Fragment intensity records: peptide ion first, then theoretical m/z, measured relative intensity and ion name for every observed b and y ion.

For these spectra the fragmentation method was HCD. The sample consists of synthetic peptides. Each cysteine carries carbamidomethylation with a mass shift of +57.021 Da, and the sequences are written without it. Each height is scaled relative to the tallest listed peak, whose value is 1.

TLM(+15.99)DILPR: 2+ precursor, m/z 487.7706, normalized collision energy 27
- 215.139 (0.280) b2
- 272.172 (0.260) y2
- 362.174 (0.060) b3
- 380.705 (0.210) y6^2+
- 385.256 (0.270) y3
- 437.247 (0.130) y7^2+
- 477.201 (0.040) b4
- 498.340 (0.210) y4
- 590.285 (0.050) b5
- 613.367 (0.530) y5
- 760.402 (1.000) y6

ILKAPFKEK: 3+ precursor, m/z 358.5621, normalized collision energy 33
- 147.113 (0.600) y1
- 276.155 (0.260) y2
- 324.689 (0.240) y5^2+
- 404.250 (0.390) y3
- 424.255 (0.140) y7^2+
- 480.797 (0.060) y8^2+
- 551.319 (0.240) y4
- 648.372 (1.000) y5
- 719.409 (0.860) y6
- 847.504 (0.100) y7

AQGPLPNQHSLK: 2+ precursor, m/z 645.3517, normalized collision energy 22
- 147.113 (0.040) y1
- 200.103 (0.160) b2
- 257.124 (0.070) b3
- 260.197 (0.030) y2
- 347.229 (0.050) y3
- 412.225 (0.020) y7^2+
- 467.261 (0.130) b5
- 484.288 (0.040) y4
- 517.293 (0.170) y9^2+
- 545.804 (1.000) y10^2+
- 572.299 (0.030) b11^2+
- 609.833 (0.040) y11^2+
- 806.416 (0.030) b8
- 823.442 (0.400) y7
- 936.526 (0.020) y8
- 943.474 (0.040) b9
- 1030.506 (0.020) b10
- 1033.579 (0.080) y9
- 1090.600 (0.260) y10
- 1143.591 (0.040) b11

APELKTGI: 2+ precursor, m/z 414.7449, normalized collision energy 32
- 132.102 (0.060) y1
- 169.097 (0.100) b2
- 189.123 (0.040) y2
- 290.171 (0.050) y3
- 298.140 (0.030) b3
- 379.226 (1.000) y7^2+
- 418.266 (0.190) y4
- 531.350 (0.290) y5
- 660.393 (0.310) y6
- 757.445 (0.050) y7